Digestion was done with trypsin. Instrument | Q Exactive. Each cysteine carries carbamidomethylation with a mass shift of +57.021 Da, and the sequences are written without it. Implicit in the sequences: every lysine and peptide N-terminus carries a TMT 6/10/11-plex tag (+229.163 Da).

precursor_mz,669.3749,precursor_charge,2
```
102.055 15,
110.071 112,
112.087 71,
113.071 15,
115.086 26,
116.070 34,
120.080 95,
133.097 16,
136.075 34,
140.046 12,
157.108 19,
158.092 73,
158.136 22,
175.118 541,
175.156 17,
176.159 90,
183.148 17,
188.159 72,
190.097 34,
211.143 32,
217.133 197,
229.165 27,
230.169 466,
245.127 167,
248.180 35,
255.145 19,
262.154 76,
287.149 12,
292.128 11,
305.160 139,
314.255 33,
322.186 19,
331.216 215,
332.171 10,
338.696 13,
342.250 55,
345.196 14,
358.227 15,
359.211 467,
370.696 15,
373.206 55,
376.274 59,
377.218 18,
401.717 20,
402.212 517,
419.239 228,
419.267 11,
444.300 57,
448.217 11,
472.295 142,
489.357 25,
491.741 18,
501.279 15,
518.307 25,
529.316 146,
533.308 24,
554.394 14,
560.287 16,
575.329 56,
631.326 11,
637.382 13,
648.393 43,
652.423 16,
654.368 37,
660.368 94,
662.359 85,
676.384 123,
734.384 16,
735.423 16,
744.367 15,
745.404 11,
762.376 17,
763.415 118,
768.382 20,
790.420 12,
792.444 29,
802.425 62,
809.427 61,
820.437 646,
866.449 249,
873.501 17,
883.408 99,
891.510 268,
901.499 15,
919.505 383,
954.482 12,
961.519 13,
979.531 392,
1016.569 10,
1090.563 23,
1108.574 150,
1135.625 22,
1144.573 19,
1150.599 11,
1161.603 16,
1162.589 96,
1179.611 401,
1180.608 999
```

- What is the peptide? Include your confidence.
  ELGFSGVPFR - confident

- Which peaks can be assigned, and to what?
  102.055: Imm-E, 112.087: Imm-R-17, 120.080: Imm-F, 157.108: y1-18, 158.092: y1-17, 175.118: y1, 217.133: int. PF-28, 230.169: whole tag, 245.127: int. PF, 292.128: int. GFS, 305.160: y2-17, 322.186: y2, 331.216: a1, 359.211: b1, 402.212: y3-17, 419.239: y3, 444.300: a2, 472.295: b2, 501.279: y4-17, 518.307: y4, 529.316: b3, 575.329: y5, 648.393: a4, 660.368: precursor-18^2, 662.359: y6, 676.384: b4, 735.423: a5, 745.404: b5-18, 763.415: b5, 792.444: a6, 802.425: b6-18, 809.427: y7, 820.437: b6, 866.449: y8, 891.510: a7, 901.499: b7-18, 919.505: b7, 961.519: y9-18, 979.531: y9

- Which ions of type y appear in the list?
  y1, y2, y3, y4, y5, y6, y7, y8 and y9.

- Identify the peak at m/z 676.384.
  What appears at m/z 676.384 is b4, namely the first 4 residues (ELGF), charge 1+.

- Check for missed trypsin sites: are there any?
  The peptide contains none.

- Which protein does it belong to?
  FACT complex subunit (NEMVEDRAFT_v1g247576, A7SV15), residues 814 to 823.